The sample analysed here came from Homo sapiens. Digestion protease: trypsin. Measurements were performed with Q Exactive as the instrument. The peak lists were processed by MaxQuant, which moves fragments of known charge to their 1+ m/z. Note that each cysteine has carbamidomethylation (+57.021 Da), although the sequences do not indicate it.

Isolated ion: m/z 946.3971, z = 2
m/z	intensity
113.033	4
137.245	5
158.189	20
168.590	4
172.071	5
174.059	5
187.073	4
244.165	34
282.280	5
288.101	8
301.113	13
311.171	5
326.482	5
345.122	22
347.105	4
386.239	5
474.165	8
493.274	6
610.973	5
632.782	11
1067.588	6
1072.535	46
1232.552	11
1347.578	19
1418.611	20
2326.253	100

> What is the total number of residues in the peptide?
17 residues long.

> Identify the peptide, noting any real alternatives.
#1 [Acetyl]-MNGEADCPTDLEMAAPK (0.99)

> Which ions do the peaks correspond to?
- internal-NG, 172.071
- b1, 174.059
- internal-GE, 187.073
- y2, 244.165
- b2, 288.101
- internal-NGE, 301.113
- b3, 345.122
- y4, 386.239
- b4, 474.165
- y10, 1072.535
- y11, 1232.552
- y12, 1347.578